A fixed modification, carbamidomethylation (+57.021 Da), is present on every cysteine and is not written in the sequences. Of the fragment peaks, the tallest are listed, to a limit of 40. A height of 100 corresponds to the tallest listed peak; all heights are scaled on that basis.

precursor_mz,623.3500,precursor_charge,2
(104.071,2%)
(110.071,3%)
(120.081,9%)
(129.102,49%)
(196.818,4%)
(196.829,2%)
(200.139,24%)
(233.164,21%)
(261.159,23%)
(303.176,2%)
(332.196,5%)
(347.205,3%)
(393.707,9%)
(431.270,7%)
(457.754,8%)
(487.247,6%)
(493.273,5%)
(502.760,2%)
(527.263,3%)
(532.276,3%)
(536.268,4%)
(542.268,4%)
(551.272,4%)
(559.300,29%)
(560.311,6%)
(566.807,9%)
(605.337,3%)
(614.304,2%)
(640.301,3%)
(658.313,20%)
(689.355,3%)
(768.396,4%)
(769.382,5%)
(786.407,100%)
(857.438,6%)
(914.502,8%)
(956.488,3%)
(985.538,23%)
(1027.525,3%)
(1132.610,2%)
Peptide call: IFAKPEEQRK
Confidence: high, 99%
Lower-ranked matches: none in contention
Modified residues: none
Molecular formula: C56H92N16O16
Theoretical neutral mass: 1244.6877 Da
Error: -1.8 ppm
Matched intensity: 76%
From protein: Nucleolar GTP-binding protein 2 (GNL2, Q13823)
Location: 632-641
Stretches of unproven order: Q8-K10
Peak annotations:
mz,ion
120.081,F immonium
129.102,y1-H2O
200.139,internal-AK
233.164,a2
261.159,b2
332.196,b3
347.205,internal-FAK
393.707,y6^2
431.270,y3
457.754,y7^2
493.273,y8^2
560.311,y4
566.807,y9^2
640.301,internal-PEEQR
689.355,y5
768.396,y6-H2O
769.382,y6-NH3
786.407,y6
914.502,y7
985.538,y8
1132.610,y9

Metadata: Sample origin: Homo sapiens. Sample conditions: strain: HEK293; material: cells; extract: total proteome; method: SILAC labelling; fraction: 10. The protease used was trypsin. Fragmentation mode: HCD.